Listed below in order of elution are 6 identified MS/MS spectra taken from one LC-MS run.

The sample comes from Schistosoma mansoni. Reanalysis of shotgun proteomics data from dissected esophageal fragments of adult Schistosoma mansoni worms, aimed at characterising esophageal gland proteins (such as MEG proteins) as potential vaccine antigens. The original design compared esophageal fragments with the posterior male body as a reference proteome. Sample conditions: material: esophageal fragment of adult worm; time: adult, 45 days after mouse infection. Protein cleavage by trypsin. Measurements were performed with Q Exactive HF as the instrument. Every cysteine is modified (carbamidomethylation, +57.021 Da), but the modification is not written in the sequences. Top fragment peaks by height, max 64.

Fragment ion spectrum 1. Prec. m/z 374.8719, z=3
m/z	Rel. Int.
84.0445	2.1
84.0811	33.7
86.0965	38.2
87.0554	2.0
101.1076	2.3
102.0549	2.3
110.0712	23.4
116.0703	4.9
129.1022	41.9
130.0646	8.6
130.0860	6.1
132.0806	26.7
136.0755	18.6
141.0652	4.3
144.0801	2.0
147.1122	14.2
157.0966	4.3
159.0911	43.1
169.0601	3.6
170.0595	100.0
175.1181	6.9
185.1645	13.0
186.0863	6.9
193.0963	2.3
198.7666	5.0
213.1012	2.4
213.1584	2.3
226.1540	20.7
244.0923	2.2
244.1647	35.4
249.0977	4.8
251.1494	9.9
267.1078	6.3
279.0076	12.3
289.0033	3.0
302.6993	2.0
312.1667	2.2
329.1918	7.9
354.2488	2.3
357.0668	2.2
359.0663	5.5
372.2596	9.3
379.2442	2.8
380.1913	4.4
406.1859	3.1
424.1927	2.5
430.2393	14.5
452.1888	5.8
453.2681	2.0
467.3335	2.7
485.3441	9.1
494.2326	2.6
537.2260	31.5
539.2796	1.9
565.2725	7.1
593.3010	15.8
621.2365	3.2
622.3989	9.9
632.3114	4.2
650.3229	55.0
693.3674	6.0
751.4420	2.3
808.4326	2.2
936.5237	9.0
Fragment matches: 147.1122 -> y1+ +K; 244.1647 -> y2+ +P; 372.2596 -> y3+ +K; 485.3441 -> y4+ +L; 622.3989 -> y5+ +H; 751.4420 -> y6+ +E; 936.5237 -> y8+ +AN; 129.1022 -> y1-H2O+; 130.0860 -> y1-NH3+; 226.1540 -> y2-H2O+; 354.2488 -> y3-H2O+; 467.3335 -> y4-H2O+; 621.2365 -> b5-NH3+; 379.2442 -> internal HLK; 380.1913 -> internal EHL; 452.1888 -> internal ANEH; 494.2326 -> internal NEHL; 84.0445 -> imm. E-H2O; 84.0811 -> imm. K-NH3; 86.0965 -> imm. L/I; 87.0554 -> imm. N; 101.1076 -> imm. K; 102.0549 -> imm. E; 110.0712 -> imm. H; 159.0911 -> imm. W
Best match: WANEHLKPK (99%)

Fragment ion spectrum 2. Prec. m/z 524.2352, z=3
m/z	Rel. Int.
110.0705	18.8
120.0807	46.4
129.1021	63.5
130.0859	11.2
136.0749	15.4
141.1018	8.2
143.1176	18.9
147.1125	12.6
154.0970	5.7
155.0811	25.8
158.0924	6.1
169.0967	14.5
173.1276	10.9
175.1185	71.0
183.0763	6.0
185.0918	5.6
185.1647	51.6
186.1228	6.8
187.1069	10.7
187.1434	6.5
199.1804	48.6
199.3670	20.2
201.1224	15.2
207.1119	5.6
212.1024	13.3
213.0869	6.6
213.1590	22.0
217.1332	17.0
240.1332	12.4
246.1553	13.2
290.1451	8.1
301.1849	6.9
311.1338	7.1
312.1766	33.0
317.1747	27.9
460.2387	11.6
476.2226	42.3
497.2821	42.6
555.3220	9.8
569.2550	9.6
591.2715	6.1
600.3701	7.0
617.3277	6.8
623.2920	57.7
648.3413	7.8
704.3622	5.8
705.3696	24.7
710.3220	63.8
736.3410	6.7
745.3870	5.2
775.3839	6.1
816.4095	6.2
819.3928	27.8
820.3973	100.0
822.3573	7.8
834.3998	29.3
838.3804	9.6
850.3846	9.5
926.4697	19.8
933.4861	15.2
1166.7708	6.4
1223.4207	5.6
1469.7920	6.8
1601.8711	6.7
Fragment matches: 175.1185 -> y1+ +R; 290.1451 -> y2+ +D; 476.2226 -> y3+ +W; 623.2920 -> y4+ +F; 710.3220 -> y5+ +S; 838.3804 -> y6+ +Q; 158.0924 -> y1-NH3+; 183.0763 -> b2-NH3+; 311.1338 -> b3-H2O+; 569.2550 -> b5-NH3+; 120.0807 -> imm. F
Best match: QAEKEM[+15.9949]QSFWDR (99%)

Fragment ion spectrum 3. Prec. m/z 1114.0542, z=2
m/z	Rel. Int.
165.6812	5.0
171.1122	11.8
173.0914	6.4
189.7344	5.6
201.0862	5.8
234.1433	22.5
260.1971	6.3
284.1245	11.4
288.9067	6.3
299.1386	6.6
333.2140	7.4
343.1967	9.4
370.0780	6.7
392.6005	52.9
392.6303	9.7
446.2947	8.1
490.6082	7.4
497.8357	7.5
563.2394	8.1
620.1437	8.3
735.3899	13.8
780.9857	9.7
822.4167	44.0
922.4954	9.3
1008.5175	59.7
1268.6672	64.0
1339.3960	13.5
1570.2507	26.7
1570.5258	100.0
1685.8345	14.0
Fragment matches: 234.1433 -> y2+ +SK; 333.2140 -> y3+ +V; 446.2947 -> y4+ +L; 735.3899 -> y7+ +SSD; 822.4167 -> y8+ +S; 1008.5175 -> y10+ +SV; 1268.6672 -> y12+ +FL; 171.1122 -> b2+ +AV; 343.1967 -> b4+ +AT; 173.0914 -> internal AT; 201.0862 -> internal EA
Best match: AVATEANNSTFLSVSSSDLVSK (90%)

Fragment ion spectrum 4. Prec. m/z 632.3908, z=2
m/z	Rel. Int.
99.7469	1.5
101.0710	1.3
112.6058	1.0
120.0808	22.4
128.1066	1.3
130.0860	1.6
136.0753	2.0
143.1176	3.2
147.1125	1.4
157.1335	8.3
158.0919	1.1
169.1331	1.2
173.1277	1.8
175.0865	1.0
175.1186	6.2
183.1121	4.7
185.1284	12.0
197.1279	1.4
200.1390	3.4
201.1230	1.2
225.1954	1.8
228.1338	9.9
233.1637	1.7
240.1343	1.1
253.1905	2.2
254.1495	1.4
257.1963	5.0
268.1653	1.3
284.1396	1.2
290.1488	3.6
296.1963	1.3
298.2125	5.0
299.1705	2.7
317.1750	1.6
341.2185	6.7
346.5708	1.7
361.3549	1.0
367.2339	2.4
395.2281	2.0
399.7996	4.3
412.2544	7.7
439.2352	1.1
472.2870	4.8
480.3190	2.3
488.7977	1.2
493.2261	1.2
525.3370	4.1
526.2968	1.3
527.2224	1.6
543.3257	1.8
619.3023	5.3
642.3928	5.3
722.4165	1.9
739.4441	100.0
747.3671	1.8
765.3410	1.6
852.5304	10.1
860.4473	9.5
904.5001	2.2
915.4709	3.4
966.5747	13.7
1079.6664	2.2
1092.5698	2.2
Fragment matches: 175.1186 -> y1+ +R; 472.2870 -> y4+ +PVT; 543.3257 -> y5+ +A; 642.3928 -> y6+ +V; 739.4441 -> y7+ +P; 852.5304 -> y8+ +L; 966.5747 -> y9+ +N; 1079.6664 -> y10+ +L; 185.1284 -> b2+ +AL; 298.2125 -> b3+ +L; 412.2544 -> b4+ +N; 525.3370 -> b5+ +L; 158.0919 -> y1-NH3+; 526.2968 -> y5-NH3+; 722.4165 -> y7-NH3+; 395.2281 -> b4-NH3+; 157.1335 -> a2+; 169.1331 -> internal PV-CO; 173.1277 -> internal VT-CO; 183.1121 -> internal VT-H2O; 197.1279 -> internal PV; 200.1390 -> internal LN-CO; 201.1230 -> internal VT; 228.1338 -> internal LN; 268.1653 -> internal PVA; 341.2185 -> internal LLN; 367.2339 -> internal VAPV
Best match: ALLNLPVAPVTR (99%)

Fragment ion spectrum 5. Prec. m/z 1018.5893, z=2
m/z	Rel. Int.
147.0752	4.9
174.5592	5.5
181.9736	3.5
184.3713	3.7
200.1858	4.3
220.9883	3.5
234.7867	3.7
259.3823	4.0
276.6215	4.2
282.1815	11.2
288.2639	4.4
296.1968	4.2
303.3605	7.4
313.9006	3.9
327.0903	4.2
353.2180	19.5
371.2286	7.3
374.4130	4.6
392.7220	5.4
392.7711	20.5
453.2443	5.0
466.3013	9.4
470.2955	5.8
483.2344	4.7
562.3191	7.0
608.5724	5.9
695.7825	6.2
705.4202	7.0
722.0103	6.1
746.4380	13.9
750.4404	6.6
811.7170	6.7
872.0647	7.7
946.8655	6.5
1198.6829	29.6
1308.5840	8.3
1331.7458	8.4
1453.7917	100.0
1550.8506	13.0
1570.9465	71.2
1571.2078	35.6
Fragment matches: 562.3191 -> y5+; 746.4380 -> y7+ +IA; 1198.6829 -> y11+; 1453.7917 -> y14+ +PSA; 470.2955 -> b5+; 282.1815 -> b3-H2O+; 371.2286 -> internal TVLG; 453.2443 -> internal PQNL
Best match: VTVLGLPSAPQNLIATNLSK (90%)

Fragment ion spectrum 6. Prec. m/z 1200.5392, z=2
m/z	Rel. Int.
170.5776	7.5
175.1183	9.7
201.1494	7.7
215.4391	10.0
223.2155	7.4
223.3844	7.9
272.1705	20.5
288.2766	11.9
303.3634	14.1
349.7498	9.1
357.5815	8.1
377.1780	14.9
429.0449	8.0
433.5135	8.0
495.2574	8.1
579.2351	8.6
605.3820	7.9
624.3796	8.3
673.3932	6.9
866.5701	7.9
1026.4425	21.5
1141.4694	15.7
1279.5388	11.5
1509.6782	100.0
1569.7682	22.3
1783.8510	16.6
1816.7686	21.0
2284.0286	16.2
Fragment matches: 175.1183 -> y1+ +R; 377.1780 -> y3+ +SD; 579.2351 -> y5+ +SD; 1026.4425 -> y9+; 1141.4694 -> y10+ +D; 1509.6782 -> y14+; 1816.7686 -> y16+ +FC; 495.2574 -> b5-H2O+
Best match: LGINDAFCPLSADFSNVSDSDR (90%)